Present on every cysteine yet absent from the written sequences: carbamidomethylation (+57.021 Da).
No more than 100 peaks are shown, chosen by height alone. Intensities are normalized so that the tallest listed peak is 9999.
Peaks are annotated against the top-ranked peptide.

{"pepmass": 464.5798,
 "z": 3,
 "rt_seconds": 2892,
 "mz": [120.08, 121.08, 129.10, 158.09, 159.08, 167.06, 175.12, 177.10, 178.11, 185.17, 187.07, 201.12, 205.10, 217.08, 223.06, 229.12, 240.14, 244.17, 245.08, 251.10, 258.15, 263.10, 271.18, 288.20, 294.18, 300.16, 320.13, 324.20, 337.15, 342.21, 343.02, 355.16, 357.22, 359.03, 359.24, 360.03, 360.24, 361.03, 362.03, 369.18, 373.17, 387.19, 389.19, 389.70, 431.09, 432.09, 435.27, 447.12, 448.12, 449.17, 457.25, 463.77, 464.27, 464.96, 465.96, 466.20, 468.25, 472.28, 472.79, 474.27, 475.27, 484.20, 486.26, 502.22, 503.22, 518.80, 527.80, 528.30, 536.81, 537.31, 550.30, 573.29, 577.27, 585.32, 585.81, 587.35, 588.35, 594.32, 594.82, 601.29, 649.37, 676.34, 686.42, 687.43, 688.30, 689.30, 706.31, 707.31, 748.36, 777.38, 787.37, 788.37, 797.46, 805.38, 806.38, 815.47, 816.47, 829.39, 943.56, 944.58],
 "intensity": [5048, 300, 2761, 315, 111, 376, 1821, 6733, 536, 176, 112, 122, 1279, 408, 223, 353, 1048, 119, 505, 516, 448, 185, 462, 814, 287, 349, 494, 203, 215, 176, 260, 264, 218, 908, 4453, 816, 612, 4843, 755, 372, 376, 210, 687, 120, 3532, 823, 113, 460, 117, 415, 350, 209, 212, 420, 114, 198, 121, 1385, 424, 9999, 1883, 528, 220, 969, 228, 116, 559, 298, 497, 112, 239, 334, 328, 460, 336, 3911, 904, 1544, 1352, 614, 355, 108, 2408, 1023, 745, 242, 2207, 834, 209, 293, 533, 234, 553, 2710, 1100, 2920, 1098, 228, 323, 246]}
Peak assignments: 175.12 -> y1+ +R, 288.20 -> y2+ +L, 359.24 -> y3+ +A, 474.27 -> y4+ +D, 587.35 -> y5+ +I, 294.18 -> y5++, 686.42 -> y6+ +V, 815.47 -> y7+ +E, 943.56 -> y8+ +K, 472.28 -> y8++, 536.81 -> y9++ +E, 594.32 -> y10++ +D, 205.10 -> b2+ +GF, 320.13 -> b3+ +D, 449.17 -> b4+ +E, 577.27 -> b5+ +K, 706.31 -> b6+ +E, 805.38 -> b7+ +V, 158.09 -> y1-NH3+, 271.18 -> y2-NH3+, 342.21 -> y3-NH3+, 457.25 -> y4-NH3+, 797.46 -> y7-H2O+, 527.80 -> y9-H2O++, 585.32 -> y10-H2O++, 585.81 -> y10-NH3++, 688.30 -> b6-H2O+, 787.37 -> b7-H2O+, 177.10 -> a2+, 777.38 -> a7+, 159.08 -> DA-CO internal, 187.07 -> DA internal, 201.12 -> EV-CO internal, 217.08 -> DE-CO internal, 229.12 -> EV internal, 240.14 -> EK-H2O internal, 245.08 -> DE internal, 258.15 -> EK internal, 263.10 -> FD internal, 300.16 -> IDA internal, 355.16 -> DEK-H2O internal, 357.22 -> KEV internal, 369.18 -> EKE-H2O internal, 373.17 -> DEK internal, 387.19 -> EKE internal, 486.26 -> EKEV internal, 502.22 -> DEKE internal, 120.08 -> immonium F, 121.08 -> immonium F M+1, 178.11 -> a2+ M+1, 360.24 -> y3+ M+1, 472.79 -> y8++ M+1, 475.27 -> y4+ M+1, 503.22 -> DEKE internal M+1, 528.30 -> y9-H2O++ M+1, 537.31 -> y9++ M+1, 588.35 -> y5+ M+1, 594.82 -> y10++ M+1, 687.43 -> y6+ M+1, 689.30 -> b6-H2O+ M+1, 707.31 -> b6+ M+1, 788.37 -> b7-H2O+ M+1, 806.38 -> b7+ M+1, 816.47 -> y7+ M+1
Proposed peptide: GFDEKEVIDALR, probability 99%
Modifications: none | Elemental formula: C61H98N16O21 | Precursor error: +6.0 ppm | Intensity explained: 76% | Protein match: Ubiquitin-associated domain-containing protein 1 (UBAC1, Q9BSL1) | Protein positions: 301-312 | Organism: Homo sapiens | Measured neutral mass: 1390.718 Da

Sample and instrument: The material is from Homo sapiens. Fragmented by HCD.